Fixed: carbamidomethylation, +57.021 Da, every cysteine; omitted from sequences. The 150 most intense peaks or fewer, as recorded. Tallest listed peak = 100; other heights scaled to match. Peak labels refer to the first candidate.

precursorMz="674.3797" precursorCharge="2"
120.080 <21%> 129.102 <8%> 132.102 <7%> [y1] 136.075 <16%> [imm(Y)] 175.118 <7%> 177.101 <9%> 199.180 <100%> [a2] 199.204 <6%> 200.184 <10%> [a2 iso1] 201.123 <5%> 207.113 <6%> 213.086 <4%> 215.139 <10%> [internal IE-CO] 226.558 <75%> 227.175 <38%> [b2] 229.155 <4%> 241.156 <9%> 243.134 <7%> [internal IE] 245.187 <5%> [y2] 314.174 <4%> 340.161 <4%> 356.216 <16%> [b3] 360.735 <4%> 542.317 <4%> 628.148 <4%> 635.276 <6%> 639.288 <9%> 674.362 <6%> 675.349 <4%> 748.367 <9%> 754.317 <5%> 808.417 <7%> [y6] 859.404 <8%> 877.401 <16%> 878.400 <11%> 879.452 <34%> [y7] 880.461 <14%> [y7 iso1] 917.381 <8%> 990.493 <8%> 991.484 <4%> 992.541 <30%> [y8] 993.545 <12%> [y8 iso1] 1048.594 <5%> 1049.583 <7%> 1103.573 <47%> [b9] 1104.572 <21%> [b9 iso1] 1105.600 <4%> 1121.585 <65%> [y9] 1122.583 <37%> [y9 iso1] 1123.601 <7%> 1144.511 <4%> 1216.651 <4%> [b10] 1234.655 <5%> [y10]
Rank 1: LIEIAERYDIL (confidence 99%)
Modifications: none
Theoretical neutral mass: 1346.7446 Da
Error: +0.2 ppm
Share of listed intensity explained: 62%
Bonds covered: 7 of 10
Protein match: PLP-dependent aminotransferase family protein (CBS1_01045, A0ABX5QUP2)
Location: 199-209
Taxon: Fervidobacterium changbaicum
Specificity: one end was not made by the enzyme

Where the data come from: Organism: Fervidobacterium changbaicum. Proteolysis: trypsin. The mass spectrometer used for acquisition was Orbitrap Exploris 480.